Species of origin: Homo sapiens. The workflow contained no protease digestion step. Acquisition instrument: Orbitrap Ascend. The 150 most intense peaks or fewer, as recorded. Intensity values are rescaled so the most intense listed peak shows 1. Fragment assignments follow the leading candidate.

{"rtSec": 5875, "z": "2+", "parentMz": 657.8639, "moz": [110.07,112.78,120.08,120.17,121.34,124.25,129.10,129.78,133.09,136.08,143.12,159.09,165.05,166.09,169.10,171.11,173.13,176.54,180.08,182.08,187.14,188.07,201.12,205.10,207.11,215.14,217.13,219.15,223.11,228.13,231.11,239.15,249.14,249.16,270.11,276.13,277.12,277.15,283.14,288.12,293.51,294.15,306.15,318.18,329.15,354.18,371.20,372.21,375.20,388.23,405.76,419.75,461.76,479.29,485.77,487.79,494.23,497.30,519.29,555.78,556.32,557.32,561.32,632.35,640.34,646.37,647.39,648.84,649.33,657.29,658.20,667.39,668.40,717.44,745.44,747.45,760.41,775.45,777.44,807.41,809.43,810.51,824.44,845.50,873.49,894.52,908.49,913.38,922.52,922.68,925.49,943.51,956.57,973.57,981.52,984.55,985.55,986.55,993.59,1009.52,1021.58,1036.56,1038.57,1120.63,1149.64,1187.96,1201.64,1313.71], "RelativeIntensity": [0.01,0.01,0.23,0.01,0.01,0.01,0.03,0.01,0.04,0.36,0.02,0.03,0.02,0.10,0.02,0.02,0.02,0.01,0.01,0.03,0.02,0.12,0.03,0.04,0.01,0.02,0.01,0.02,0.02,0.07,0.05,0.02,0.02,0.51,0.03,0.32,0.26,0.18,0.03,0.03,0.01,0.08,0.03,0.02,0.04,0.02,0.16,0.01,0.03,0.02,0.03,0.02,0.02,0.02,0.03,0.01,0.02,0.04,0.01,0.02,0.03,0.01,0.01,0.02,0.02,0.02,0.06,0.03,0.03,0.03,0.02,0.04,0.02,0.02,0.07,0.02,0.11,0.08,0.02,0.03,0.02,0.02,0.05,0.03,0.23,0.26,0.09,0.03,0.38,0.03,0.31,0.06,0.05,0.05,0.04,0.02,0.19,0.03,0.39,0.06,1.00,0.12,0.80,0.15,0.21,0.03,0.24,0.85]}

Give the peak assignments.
[(1021.58, "b8"), (1038.57, "y8"), (249.16, "a2"), (993.59, "a8"), (922.52, "b7"), (136.08, "Imm-Y"), (276.13, "y2-H2O"), (925.49, "y7"), (277.12, "y2-NH3"), (894.52, "a7"), (1201.64, "y9"), (120.08, "Imm-F"), (1149.64, "b9"), (277.15, "b2"), (166.09, "y1"), (775.45, "b6"), (294.15, "y2"), (228.13, "internal VQ"), (647.39, "b5"), (824.44, "y6"), (375.20, "y3-H2O"), (807.41, "y6-NH3"), (747.45, "a6"), (388.23, "b6 2+"), (187.14, "internal IT-CO"), (215.14, "internal IT"), (461.76, "b7 2+")]

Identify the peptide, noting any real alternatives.
IYITRQFVQF
Confidence in the match: secure
Other candidates: none close